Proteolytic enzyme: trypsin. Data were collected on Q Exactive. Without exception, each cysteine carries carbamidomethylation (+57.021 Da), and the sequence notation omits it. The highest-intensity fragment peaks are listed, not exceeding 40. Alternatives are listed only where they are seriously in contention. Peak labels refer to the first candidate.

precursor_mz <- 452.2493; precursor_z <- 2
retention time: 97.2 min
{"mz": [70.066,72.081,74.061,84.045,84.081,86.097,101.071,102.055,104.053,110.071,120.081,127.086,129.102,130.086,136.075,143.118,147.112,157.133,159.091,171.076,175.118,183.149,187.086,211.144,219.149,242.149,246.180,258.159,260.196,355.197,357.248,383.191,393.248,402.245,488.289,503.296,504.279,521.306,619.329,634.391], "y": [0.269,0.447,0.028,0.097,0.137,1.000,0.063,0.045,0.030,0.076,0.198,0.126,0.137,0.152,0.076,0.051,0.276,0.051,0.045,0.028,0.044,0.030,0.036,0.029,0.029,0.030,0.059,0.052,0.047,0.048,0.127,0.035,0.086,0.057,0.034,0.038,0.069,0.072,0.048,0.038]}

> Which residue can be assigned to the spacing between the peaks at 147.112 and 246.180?
Here the gap is 99.068, a match for valine (V) with its residue mass of 99.068.

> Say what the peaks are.
147.112 (y1 +K); 246.180 (y2 +V); 393.248 (y3 +F); 521.306 (y4 +Q); 634.391 (y5 +L); 383.191 (b4); 129.102 (y1-H2O); 130.086 (y1-NH3); 503.296 (y4-H2O); 504.279 (y4-NH3); 84.045 (a1); 171.076 (a2); 355.197 (a4); 242.149 (int. LQ); 488.289 (int. LQFV); 72.081 (immonium V); 84.081 (immonium K-NH3); 86.097 (immonium L/I); 101.071 (immonium Q); 120.081 (immonium F)

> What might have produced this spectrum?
{"(pyro)-QSALQFVK": "near certain"}

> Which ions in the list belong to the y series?
y1, y2, y3, y4 and y5.